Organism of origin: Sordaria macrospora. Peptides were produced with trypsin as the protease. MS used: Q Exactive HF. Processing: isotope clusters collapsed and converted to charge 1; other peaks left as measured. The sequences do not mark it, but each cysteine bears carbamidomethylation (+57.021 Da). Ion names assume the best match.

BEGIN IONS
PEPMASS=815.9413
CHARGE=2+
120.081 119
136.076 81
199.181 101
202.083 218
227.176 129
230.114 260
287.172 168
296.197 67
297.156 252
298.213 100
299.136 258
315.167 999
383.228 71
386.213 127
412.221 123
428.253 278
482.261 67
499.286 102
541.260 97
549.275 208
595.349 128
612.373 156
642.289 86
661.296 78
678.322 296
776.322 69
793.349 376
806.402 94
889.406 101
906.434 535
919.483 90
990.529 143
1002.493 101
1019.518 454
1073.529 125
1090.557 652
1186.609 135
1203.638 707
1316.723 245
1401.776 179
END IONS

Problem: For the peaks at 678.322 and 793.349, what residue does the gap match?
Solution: gap=115.027; residue=aspartate (D); residue mass=115.027

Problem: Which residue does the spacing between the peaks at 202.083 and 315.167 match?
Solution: The observed gap, 113.084, agrees with the residue mass of leucine or isoleucine (L/I), 113.084.

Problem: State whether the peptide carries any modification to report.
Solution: No modification to report.

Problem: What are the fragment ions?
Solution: 136.076 imm(Y), 199.181 int(LI-CO), 202.083 b2+, 227.176 int(LI), 230.114 y2+, 287.172 a3+, 297.156 b3-H2O+, 298.213 int(ILA), 315.167 b3+, 386.213 y3+, 428.253 b4+, 549.275 y4+, 595.349 b6-NH3+, 612.373 b6+, 661.296 y5-NH3+, 678.322 y5+, 776.322 y6-NH3+, 793.349 y6+, 889.406 y7-NH3+, 906.434 y7+, 1002.493 y8-NH3+, 1019.518 y8+, 1073.529 y9-NH3+, 1090.557 y9+, 1186.609 y10-NH3+, 1203.638 y10+, 1316.723 y11+, 1401.776 b12+

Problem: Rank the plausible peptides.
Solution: NSLILAILDEYRPN
Confidence: 99%
Lower-ranked matches: none

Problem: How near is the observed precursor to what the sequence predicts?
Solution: The mass error is -2.8 ppm, as the calculated m/z is 815.9436.

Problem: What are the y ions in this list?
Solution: y2, y3, y4, y5, y6, y7, y8, y9, y10 and y11.

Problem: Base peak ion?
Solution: The peak at m/z 315.167 comes from b3+, that is, the first 3 residues (NSL), charge 1+.